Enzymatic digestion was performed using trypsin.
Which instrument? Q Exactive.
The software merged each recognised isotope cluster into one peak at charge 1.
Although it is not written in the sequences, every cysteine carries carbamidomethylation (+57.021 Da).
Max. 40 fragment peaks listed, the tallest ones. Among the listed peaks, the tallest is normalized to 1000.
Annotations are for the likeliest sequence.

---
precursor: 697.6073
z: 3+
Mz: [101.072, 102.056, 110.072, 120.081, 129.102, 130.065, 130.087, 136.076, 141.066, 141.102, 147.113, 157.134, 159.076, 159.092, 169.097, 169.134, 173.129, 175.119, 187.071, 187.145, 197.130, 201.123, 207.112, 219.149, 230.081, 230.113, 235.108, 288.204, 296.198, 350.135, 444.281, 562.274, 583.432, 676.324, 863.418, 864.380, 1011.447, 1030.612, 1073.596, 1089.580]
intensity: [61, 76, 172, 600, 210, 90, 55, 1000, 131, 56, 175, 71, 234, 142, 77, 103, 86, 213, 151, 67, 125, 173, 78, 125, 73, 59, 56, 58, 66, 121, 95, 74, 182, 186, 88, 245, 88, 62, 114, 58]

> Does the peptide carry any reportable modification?
Yes, the peptide has oxidation on M7 and oxidation on M9.

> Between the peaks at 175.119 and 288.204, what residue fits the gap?
Measured gap 113.085 versus residue mass 113.084: a match to leucine or isoleucine (L/I).

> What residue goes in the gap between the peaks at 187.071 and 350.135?
The step is 163.064; tyrosine (Y) has residue mass 163.063 and matches it.

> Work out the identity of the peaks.
| m/z | ion |
|---|---|
| 175.119 | y1 +R |
| 288.204 | y2 +I |
| 562.274 | y4 +NC |
| 676.324 | y5 +N |
| 864.380 | y7 +GM |
| 1011.447 | y8 +F |
| 187.071 | b2 +GE |
| 350.135 | b3 +Y |
| 159.076 | a2 |
| 207.112 | internal YA-CO |
| 235.108 | internal YA |
| 102.056 | Imm-E |
| 120.081 | Imm-F |
| 136.076 | Imm-Y |

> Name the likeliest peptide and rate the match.
GEYADYM(+15.99)SM(+15.99)FGMNNCIR [0.99]